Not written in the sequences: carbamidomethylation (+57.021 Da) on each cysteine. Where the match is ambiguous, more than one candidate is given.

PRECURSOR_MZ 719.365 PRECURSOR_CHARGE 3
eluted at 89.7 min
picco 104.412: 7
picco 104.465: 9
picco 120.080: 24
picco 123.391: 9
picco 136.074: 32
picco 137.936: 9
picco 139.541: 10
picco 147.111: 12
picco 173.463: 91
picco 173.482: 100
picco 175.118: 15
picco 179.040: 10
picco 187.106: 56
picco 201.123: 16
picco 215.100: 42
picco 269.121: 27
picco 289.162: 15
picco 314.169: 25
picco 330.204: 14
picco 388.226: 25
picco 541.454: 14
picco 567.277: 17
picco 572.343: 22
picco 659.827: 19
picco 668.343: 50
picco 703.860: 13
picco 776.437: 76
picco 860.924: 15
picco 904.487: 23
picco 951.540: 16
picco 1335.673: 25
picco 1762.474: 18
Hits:
1. DVVSTTFAPGNYQGFALVNR [99%]
Modified residues: none
Intensity explained: 57%
Cleavages seen: 10 of 19
Neutral mass: 2155.073 Da
Residues the ladder does not order: D1-V2, S4-F7, P9-Y12, G14-F15, A16-L17
Fragment assignments:
ion	m/z
y7	776.44
a2	187.11
y12^2	668.34
b2	215.10
imm. Y	136.07
internal PGN	269.12
y12	1335.67
y3	388.23
b3	314.17
imm. F	120.08
y8	904.49
y5	572.34
y12-17^2	659.83
y2	289.16
y1	175.12
y13^2	703.86

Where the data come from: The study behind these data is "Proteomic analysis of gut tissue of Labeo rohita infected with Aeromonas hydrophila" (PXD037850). The sample material stems from Labeo rohita. Sample conditions: material: intestine tissue; treatment: vehicle (PBS injection); time: 48 hours post infection. The proteins were cleaved with trypsin. Instrument and fragmentation method: Orbitrap Fusion, HCD.